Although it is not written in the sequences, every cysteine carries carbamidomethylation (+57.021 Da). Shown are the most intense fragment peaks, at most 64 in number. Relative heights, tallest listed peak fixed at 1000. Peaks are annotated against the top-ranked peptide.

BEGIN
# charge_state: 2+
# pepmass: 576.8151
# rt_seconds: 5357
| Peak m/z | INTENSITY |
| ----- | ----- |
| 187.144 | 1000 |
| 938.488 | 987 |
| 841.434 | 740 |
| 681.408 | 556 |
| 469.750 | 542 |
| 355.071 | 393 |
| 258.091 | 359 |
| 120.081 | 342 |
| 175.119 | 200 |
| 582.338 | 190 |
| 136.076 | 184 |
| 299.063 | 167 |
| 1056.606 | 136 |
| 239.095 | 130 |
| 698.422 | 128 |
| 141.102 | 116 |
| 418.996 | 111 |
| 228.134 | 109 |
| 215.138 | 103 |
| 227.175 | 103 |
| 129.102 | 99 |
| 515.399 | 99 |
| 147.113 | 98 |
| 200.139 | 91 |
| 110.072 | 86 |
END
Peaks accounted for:
imm. F 120.081
y1 175.119
a2 187.144
b2 215.138
internal PC 258.091
y7++ 469.750
y4 582.338
y5 681.408
y6 841.434
y7 938.488
Assignment: TLPCVIFFR (prob. 99%)
Chemical formula: C55H85N13O12S
Bonds covered: 5 of 8
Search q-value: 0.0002
Protein match: Thioredoxin domain-containing protein (LOC101245225, A0A3Q7FJJ5)
Protein positions: 154-162
Residues the ladder does not order: T1-L2, I6-F8

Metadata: The sample under study is from Solanum lycopersicum. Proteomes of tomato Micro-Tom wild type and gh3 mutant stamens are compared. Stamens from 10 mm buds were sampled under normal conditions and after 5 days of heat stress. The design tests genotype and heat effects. Experimental condition: strain: Micro-Tom; material: stamens from 10 mm floral buds. Digestion enzyme: trypsin. Instrument used: Q Exactive.